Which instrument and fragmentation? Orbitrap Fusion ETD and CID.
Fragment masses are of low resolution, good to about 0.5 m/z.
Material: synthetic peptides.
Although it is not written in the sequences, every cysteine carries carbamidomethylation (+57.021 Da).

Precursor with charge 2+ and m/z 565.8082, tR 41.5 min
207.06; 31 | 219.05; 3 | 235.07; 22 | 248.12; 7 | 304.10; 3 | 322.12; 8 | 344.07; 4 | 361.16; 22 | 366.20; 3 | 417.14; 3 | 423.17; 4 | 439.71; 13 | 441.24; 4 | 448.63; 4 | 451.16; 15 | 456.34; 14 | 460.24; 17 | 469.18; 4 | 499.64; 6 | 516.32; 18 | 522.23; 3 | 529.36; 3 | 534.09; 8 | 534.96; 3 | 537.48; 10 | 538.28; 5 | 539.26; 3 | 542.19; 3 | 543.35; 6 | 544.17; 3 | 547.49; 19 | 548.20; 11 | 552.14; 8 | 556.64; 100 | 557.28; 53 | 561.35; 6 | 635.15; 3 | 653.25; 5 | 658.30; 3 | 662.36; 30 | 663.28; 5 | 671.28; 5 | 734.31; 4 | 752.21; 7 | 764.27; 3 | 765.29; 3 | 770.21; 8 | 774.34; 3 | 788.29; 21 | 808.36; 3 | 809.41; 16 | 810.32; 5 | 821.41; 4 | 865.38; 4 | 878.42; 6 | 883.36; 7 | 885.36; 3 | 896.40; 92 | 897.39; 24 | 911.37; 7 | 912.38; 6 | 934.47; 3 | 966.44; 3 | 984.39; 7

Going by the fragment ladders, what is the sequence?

The precursor m/z of 565.8082 at charge 2+ translates to a neutral mass of 1129.602 Da.

y ladder, starting at 19.018 for water plus a proton, read from the C-terminus:
y2 248.12: +229.10 = tentatively D + N, or K/Q + T, order unknown
y3 361.16: +113.04 = L/I
y4 460.24: +99.08 = V
y5 561.35: +101.11 = T
y6 662.36: +101.01 = T
y7 809.41: +147.05 = F
y8 896.40: +86.99 = S
Final y -> MH+: 234.21 = tentatively A + Y, or F + S, or H + P, or M(+15.99) + S, order unknown

The b-ion series, read from the N-terminus, with a start of 1.007 (one proton):
b2 235.07: +234.06 = tentatively A + Y, or F + S, or H + P, or M(+15.99) + S, order unknown
b3 322.12: +87.05 = S
b4 469.18: +147.06 = F
b6 671.28: +202.10 = tentatively A + M, or D + S, or T + T, order unknown
b7 770.21: +98.93 = V
b8 883.36: +113.15 = L/I
b9 984.39: +101.03 = T
Delta (MH+ - H2O - last b): 128.21 = K/Q

That gives <234.06>SFTTVLT(K/Q); these steps do not settle the rest. L stands for leucine or isoleucine, which have the same mass.

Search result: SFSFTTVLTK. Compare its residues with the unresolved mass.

The gap of 234.06 is SF, calculated 234.100.
Its calculated mass is 1129.602 Da, and the precursor gives 1129.602.

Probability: 99%
What each peak is: 207.06 -> a2; 235.07 -> b2; 248.12 -> y2; 304.10 -> b3-18; 322.12 -> b3; 361.16 -> y3; 439.71 -> y8-18^2; 441.24 -> a4; 451.16 -> b4-18; 460.24 -> y4; 469.18 -> b4; 522.23 -> y9^2; 542.19 -> a5; 543.35 -> y5-18; 552.14 -> b5-18; 556.64 -> p-18^2; 561.35 -> y5; 653.25 -> b6-18; 662.36 -> y6; 663.28 -> y6 13C; 671.28 -> b6; 752.21 -> b7-18; 770.21 -> b7; 809.41 -> y7; 810.32 -> y7 13C; 865.38 -> b8-18; 878.42 -> y8-18; 883.36 -> b8; 896.40 -> y8; 897.39 -> y8 13C; 966.44 -> b9-18; 984.39 -> b9